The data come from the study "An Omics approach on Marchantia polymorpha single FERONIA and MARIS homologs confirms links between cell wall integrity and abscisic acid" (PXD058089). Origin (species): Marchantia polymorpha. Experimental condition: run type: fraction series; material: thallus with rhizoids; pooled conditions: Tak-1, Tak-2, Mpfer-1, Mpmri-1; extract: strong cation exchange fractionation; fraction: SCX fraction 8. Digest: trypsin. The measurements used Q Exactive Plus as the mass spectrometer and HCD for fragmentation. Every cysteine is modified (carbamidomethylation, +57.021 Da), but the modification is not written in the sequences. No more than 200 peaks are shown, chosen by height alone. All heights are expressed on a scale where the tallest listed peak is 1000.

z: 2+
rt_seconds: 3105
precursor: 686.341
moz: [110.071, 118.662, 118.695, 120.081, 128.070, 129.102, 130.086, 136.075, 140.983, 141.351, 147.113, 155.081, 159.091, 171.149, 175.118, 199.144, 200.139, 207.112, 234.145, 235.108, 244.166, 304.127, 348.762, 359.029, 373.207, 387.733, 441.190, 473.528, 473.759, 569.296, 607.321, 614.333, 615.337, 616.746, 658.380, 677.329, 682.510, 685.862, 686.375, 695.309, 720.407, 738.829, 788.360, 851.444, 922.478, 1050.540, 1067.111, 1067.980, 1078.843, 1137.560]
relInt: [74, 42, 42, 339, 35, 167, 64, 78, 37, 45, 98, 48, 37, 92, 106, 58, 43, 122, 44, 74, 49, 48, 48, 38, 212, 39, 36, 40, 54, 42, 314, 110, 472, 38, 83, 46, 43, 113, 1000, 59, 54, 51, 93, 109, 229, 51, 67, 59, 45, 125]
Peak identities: 147.113: y_1, 373.207: y_3, 607.321: y_5, 720.407: y_6, 851.444: y_7, 922.478: y_8, 1050.540: y_10, 1137.560: y_11, 569.296: y_11++, 235.108: b_2, 129.102: y_1-H2O, 130.086: y_1-NH3, 304.127: b_3-H2O, 207.112: a_2, 677.329: precursor-H2O++, 110.071: immonium H, 120.081: immonium F
Leading candidate: FSSGAAMIPHPEK 0.99
Molecular formula: C61H94N16O18S
Calculated monoisotopic mass: 1370.6653 Da
Protein's organism: Marchantia polymorpha